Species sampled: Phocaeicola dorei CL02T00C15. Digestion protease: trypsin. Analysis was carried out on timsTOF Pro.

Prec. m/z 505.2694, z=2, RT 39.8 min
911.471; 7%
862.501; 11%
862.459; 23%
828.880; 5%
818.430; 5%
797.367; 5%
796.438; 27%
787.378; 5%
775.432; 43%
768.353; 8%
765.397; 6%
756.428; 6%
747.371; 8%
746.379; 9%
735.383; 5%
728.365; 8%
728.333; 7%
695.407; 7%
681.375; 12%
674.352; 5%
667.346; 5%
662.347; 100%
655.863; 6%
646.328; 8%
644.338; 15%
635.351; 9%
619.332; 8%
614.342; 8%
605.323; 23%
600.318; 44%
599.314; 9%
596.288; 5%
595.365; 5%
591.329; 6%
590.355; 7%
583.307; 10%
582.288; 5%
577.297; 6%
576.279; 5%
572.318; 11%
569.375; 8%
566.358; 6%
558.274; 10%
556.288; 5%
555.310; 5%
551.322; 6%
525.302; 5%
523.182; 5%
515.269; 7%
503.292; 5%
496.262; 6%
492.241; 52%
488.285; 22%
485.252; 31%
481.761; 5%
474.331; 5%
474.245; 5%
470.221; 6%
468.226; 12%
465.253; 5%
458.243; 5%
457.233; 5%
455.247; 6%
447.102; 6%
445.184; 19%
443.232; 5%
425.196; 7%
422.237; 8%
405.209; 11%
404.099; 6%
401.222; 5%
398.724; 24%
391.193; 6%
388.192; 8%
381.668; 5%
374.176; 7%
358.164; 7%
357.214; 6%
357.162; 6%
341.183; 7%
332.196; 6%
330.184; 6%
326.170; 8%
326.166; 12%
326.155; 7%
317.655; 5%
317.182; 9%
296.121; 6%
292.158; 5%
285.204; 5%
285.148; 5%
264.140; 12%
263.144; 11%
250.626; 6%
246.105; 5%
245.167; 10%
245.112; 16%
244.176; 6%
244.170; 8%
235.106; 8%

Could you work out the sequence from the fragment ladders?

Precursor (2+) at m/z 505.2694: neutral mass 1008.524 Da.

y ions read from the C-terminal end; the starting point is water plus a proton (19.018):
y? 492.241: +473.223 = an unread stretch
y? 662.347: +170.106 = possibly A + V, or G + L/I (order not shown)
y? 775.432: +113.085 = L/I
y? 862.459: +87.027 = S
Remainder from the last y ion to MH+: 147.07 = F

Beginning at a proton (1.007), read the b ions from the N-terminus:
b2 235.106: +234.099 = possibly A + Y, or F + S, or H + P (order not shown)
b4 405.209: +170.103 = possibly A + V, or G + L/I (order not shown)
b6 605.323: +200.114 = possibly L/I + S, or T + V (order not shown)
Delta (MH+ - H2O - last b): 386.20 = an unread stretch

Between the cleavages of b 405.209 and y 662.347, by the precursor mass: 57.02 = G
Between the cleavages of b 405.209 and y 492.241, by the precursor mass: 113.09 = L/I
Between the cleavages of b 605.323 and y 492.241, by the precursor mass: 87.03 = S

Result: FSLGLS[386.20 Da], incomplete where a mass is shown. I and L are not distinguished.

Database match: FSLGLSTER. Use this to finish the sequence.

386.20: TER, 386.191 by calculation
Peptide mass: 1008.524 Da (calculated).

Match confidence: 99%
Explained peaks: 235.106 b2 | 330.184 b3-H2O | 405.209 b4 | 492.241 y4 | 496.262 precursor-H2O^2 | 605.323 b6 | 644.338 y6-H2O | 662.347 y6 | 775.432 y7 | 862.459 y8